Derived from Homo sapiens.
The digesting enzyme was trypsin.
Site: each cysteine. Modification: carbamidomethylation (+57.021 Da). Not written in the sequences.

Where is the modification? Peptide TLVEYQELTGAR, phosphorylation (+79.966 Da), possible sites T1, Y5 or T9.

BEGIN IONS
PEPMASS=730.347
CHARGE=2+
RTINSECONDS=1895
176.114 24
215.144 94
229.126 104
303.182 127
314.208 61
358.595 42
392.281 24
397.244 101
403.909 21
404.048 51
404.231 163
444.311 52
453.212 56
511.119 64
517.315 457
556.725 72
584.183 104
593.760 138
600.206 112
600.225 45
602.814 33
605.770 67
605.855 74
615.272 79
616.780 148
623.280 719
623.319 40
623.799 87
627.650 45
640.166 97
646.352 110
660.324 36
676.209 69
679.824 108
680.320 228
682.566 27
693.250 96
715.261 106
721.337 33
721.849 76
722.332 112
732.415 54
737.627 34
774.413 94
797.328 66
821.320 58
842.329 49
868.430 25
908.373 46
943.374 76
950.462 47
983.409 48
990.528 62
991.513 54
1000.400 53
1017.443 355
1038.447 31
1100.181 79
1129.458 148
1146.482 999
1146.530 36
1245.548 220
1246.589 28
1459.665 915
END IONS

Checked against y10++ at 623.280, y8 at 1017.443 and y9 at 1146.482: Y5 fits, no fit for T1. A fit to y4 at 404.231, y5 at 517.315 and y6 at 646.352 is obtained with Y5 and not with T9. Y5 is the site: TLVEY(+79.97)QELTGAR.

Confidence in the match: 99%
Peak annotations:
y2-NH3: 229.126
y3: 303.182
b3: 314.208
y4: 404.231
y5: 517.315
int VEY(+79.97)Q: 600.206
y10++: 623.280
y6: 646.352
y11++: 679.824
precursor-H2O++: 721.337
y7: 774.413
b7: 943.374
y8-NH3: 1000.400
y8: 1017.443
b8-H2O: 1038.447
y9-NH3: 1129.458
y9: 1146.482
y10: 1245.548